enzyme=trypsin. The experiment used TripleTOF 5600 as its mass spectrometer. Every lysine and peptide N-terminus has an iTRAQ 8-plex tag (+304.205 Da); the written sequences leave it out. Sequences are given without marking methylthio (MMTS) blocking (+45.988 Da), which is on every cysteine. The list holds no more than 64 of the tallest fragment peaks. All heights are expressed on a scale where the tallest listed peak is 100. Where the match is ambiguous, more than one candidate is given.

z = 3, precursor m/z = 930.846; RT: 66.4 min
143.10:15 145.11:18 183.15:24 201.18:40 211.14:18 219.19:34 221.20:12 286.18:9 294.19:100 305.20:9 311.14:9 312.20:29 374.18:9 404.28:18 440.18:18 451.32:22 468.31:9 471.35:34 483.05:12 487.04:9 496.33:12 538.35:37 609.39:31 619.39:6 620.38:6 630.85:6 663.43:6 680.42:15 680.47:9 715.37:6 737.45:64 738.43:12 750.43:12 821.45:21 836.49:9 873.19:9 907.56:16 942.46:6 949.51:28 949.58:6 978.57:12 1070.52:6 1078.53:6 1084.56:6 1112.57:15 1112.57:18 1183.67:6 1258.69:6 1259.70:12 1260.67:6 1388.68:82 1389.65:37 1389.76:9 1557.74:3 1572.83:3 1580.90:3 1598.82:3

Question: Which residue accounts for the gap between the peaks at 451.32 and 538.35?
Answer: Gap: 87.03 | Match: serine (S) | Residue mass: 87.03

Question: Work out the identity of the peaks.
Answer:
y1 +K 451.32
y2 +S 538.35
y3 +A 609.39
y3++ 305.20
y4 +A 680.42
y5 +G 737.45
y7 +AV 907.56
y8 +A 978.57
b1 +V 404.28
b4 +SQM 750.43
b5 +A 821.45
b6 +Q 949.51
b7 +Y 1112.57
b9 +FE 1388.68
b11 +PL 1598.82
int. YFE 440.18

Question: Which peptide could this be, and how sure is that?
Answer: VSQMAQYFEPLTLAAVGAASK
Match probability: 99%
Close rivals: -